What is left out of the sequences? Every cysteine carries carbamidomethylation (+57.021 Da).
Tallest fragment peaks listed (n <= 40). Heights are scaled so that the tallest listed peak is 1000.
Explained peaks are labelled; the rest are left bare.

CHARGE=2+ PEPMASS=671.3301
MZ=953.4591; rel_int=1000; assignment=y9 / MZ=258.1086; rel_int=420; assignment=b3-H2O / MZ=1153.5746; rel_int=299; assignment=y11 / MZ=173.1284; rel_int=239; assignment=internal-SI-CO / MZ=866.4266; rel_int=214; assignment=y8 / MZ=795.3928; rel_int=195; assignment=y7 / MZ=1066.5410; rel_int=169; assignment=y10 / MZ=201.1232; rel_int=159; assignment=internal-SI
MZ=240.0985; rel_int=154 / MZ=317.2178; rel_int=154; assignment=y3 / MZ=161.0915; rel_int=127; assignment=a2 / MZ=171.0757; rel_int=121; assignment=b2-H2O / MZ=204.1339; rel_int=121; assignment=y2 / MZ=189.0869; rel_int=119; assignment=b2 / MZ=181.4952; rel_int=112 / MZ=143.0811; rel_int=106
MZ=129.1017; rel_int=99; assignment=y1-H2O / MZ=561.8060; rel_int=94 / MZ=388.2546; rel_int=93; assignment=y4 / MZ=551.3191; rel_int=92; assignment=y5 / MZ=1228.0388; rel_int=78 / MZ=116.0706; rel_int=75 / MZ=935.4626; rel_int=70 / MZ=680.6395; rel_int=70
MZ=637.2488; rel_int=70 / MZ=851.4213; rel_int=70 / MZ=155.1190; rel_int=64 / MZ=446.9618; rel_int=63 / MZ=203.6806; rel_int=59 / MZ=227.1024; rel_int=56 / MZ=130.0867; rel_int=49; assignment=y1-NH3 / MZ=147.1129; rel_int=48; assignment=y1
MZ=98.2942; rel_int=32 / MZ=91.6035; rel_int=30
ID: STSISADEYALGK
Conf.: almost certain
Modifications: none
Bond coverage: 10 of 12
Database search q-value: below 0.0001
Organism: Toxoplasma gondii
Measured neutral mass: 1340.646 Da
Stretches of unproven order: S1-T2, D7-E8

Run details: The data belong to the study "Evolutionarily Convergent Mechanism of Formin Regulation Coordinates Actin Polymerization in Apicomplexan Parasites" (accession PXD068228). This sample is of Toxoplasma gondii ME49 origin. Sample conditions: strain: ME49; extract: in-gel tryptic digest. Proteolytic enzyme: trypsin. The instrument in this experiment was Orbitrap Eclipse.